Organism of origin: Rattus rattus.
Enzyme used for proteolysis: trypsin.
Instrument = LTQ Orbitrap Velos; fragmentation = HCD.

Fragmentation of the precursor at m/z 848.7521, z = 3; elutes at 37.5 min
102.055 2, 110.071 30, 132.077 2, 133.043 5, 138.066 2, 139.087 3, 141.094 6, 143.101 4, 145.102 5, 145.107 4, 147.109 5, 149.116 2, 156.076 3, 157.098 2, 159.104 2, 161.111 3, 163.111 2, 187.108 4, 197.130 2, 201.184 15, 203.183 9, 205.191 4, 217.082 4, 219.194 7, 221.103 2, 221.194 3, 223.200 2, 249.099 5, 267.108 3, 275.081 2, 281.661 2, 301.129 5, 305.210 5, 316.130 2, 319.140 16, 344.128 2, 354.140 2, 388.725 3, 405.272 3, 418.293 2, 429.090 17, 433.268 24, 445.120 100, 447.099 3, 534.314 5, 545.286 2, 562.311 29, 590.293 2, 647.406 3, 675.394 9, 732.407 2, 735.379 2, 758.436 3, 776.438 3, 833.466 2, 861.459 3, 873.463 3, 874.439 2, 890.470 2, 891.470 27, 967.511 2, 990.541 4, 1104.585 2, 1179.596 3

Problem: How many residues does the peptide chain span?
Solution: Residue count: 16.

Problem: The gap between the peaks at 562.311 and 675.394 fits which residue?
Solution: The residue mass of leucine or isoleucine (L/I) is 113.084, which matches the gap of 113.083.

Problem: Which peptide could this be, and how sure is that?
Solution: (itraq8)-QELTDVNC(cam)TPDK(itraq8)SEHY (secure, 99%)

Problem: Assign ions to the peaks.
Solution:
319.140 y2
967.511 y5
1179.596 y7
590.293 y7²⁺
433.268 b1
562.311 b2
675.394 b3
776.438 b4
891.470 b5
990.541 b6
1104.585 b7
301.129 y2-H2O
545.286 b2-NH3
758.436 b4-H2O
873.463 b5-H2O
874.439 b5-NH3
405.272 a1
534.314 a2
647.406 a3
354.140 SEH internal
732.407 PDK(itraq8)S internal
861.459 PDK(itraq8)SE internal
102.055 immonium E
110.071 immonium H
133.043 immonium C(cam)
305.210 tag ion

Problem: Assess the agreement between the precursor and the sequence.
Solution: The calculated m/z is 848.7547, so the error is -3.1 ppm.

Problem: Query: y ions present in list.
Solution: y2, y5 and y7.

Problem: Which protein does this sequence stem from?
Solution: NAD-dependent protein deacetylase sirtuin-1 (Sirt1, A0A0G2JZ79, Rattus norvegicus), residues 540 to 555.